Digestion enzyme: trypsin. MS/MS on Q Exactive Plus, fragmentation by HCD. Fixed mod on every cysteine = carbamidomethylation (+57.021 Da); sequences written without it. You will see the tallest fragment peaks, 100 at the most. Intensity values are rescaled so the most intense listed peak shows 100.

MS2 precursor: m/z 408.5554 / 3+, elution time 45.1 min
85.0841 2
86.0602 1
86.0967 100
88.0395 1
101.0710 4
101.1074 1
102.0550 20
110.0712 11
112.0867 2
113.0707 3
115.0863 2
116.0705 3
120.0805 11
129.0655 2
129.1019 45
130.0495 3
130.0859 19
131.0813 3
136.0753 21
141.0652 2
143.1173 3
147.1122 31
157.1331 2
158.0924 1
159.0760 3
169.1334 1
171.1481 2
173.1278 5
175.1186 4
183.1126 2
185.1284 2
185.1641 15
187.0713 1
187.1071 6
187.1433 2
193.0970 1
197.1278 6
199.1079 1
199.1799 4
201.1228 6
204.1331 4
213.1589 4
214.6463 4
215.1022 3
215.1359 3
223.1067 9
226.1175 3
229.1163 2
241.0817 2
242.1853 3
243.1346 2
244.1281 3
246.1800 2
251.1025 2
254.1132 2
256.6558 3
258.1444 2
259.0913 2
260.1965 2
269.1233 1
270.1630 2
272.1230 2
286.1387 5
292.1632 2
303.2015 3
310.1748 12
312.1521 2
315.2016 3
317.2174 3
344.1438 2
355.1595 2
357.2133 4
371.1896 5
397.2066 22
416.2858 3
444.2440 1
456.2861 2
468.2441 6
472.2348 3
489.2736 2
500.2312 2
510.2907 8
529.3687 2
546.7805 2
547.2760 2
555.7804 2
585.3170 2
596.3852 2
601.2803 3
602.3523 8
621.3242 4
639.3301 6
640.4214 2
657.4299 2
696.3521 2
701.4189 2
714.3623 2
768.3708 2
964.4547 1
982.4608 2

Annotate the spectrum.
147.11	y1
310.17	y2
397.21	y3
199.11	y3^2
510.29	y4
639.33	y5
768.37	y6
982.46	y8
555.78	y9^2
242.19	b2
357.21	b3
456.29	b4
585.32	b5
714.36	b6
129.10	y1-18
130.09	y1-17
292.16	y2-18
621.32	y5-18
964.45	y8-18
546.78	y9-18^2
547.28	y9-17^2
696.35	b6-18
173.13	internal-LS-28
183.11	internal-LS-18
187.11	internal-DV-28
201.12	internal-LS
215.10	internal-DV
215.14	internal-EL-28
223.11	internal-SY-28
229.12	internal-VE
241.08	internal-EE-18
243.13	internal-EL
244.13	internal-KD
251.10	internal-SY
259.09	internal-EE
344.14	internal-DVE
472.23	internal-KDVE
86.10	Imm-L/I
88.04	Imm-D
101.11	Imm-K
102.06	Imm-E
136.08	Imm-Y

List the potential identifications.
* IKDVEELSYK, probability 99%

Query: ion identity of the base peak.
Ion: Imm-L/I. m/z: 86.0967. Corresponds to the immonium ion of leucine or isoleucine.

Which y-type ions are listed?
y1, y2, y3, y4, y5, y6, y8 and y9.